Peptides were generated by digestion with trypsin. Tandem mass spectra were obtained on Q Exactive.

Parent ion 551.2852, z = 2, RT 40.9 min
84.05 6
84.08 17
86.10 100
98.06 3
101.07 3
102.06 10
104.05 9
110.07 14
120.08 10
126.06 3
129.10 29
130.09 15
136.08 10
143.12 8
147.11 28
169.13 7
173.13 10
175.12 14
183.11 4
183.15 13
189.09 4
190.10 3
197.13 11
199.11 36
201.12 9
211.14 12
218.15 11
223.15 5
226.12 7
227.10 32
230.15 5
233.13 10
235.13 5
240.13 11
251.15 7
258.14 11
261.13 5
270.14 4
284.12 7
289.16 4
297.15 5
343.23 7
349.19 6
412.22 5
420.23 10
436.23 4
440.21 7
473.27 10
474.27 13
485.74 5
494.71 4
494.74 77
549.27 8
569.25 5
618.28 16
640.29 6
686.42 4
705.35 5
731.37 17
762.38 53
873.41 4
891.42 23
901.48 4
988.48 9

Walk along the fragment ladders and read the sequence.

The precursor at m/z 551.2852, charge 2+, has a neutral mass of 1100.556 Da.

y series from the C-terminal end, starting value H2O + H+ (19.018):
y1 147.11: +128.09 = K
y2 218.15: +71.04 = A
y3 349.19: +131.04 = M
y4 420.23: +71.04 = A
y5 549.27: +129.04 = E
y7 705.35: +156.08 = a gap that could be G + V
y8 762.38: +57.03 = G
y9 891.42: +129.04 = E
y10 988.48: +97.06 = P
Step from the final y ion to the whole peptide (MH+): 113.08 = L/I

What the steps support is LPEG<156.08>EAMAK; they leave the rest open. Each L may be isoleucine.

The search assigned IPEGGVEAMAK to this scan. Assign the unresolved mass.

156.08 = GV (calculated 156.090)
Calculated mass 1100.554 Da; observed 1100.556 Da.

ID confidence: very strong, 99%
Annotation:
ion	m/z
y1	147.11
y2	218.15
y3	349.19
y4	420.23
y5	549.27
y7	705.35
y8	762.38
y9	891.42
y10	988.48
y10^2	494.74
b2	211.14
y1-18	129.10
y1-17	130.09
y2-17	201.12
y9-18	873.41
y10-18^2	485.74
a2	183.15
PE-28 internal	199.11
PE internal	227.10
PEG internal	284.12
PEGGV internal	440.21
PEGGVE internal	569.25
immonium E-18	84.05
immonium K-17	84.08
immonium L/I	86.10
immonium E	102.06
immonium M	104.05